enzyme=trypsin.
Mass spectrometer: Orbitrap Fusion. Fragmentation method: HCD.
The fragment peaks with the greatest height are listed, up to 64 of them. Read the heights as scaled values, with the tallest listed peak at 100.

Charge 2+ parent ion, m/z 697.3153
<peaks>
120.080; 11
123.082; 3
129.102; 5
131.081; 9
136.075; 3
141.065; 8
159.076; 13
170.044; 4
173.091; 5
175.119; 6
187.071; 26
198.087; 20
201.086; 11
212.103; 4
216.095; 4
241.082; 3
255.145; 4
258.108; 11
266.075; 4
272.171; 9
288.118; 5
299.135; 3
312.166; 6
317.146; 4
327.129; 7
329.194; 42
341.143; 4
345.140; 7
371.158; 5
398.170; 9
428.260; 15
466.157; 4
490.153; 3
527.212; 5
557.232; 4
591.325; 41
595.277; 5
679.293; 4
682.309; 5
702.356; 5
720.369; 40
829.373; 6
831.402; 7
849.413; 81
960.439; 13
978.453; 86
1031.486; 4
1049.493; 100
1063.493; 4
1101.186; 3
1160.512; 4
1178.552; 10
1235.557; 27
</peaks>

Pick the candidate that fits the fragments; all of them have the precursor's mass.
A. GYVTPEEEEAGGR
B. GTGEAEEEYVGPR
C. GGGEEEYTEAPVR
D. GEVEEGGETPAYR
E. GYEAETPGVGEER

Option B.

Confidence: secure, 99%
Identified fragments: 1049.493 is y9 | 978.453 is y8 | 849.413 is y7 | 329.194 is y3 | 591.325 is y5 | 720.369 is y6 | 1235.557 is y11 | 187.071 is internal GE | 198.087 is b3-H2O | 428.260 is y4 | 159.076 is b2 | 960.439 is y8-H2O | 201.086 is internal EA | 258.108 is internal GEA | 398.170 is b5-H2O | 131.081 is a2 | 272.171 is y2 | 141.065 is b2-H2O | 831.402 is y7-H2O | 327.129 is b4-H2O | 345.140 is b4 | 175.119 is y1 | 312.166 is y3-NH3 | 173.091 is internal EA-CO | 527.212 is b6-H2O | 702.356 is y6-H2O | 288.118 is internal TGE | 1031.486 is y9-H2O | 1160.512 is y10-H2O | 216.095 is b3 | 317.146 is a4 | 255.145 is y2-NH3 | 136.075 is Imm-Y